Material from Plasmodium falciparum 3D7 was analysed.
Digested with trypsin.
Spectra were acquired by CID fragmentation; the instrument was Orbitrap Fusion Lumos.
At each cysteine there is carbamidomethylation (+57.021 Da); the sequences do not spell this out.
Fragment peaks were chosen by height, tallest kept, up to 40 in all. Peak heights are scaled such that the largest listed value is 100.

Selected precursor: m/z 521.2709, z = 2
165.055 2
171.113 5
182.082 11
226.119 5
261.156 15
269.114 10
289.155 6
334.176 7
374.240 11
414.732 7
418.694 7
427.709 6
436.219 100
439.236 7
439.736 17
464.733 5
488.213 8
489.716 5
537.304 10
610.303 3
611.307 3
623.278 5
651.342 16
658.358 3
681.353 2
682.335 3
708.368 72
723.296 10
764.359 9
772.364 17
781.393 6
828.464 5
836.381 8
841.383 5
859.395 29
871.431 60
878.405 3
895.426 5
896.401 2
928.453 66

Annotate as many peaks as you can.
171.113 b2
261.156 y2
334.176 b3
374.240 y3
427.709 y7-NH3++
436.219 y7++
464.733 y8++
488.213 b5-NH3
537.304 y4
651.342 y5
708.368 y6
764.359 b7-NH3
781.393 b7
871.431 y7
878.405 b8-NH3
895.426 b8
928.453 y8

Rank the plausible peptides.
IGYGNYINK
ID confidence: almost certain, 99%

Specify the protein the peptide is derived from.
Serine-repeat antigen protein 6 (SERA6, Q9TY96), residues 815 to 823.

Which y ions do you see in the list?
y2, y3, y4, y5, y6, y7 and y8.

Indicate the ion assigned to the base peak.
The ion y7++ gives the peak at m/z 436.219; it corresponds to the last 7 residues (YGNYINK), charge 2+.

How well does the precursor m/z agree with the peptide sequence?
theoretical_mz=521.2718; error=-1.8 ppm.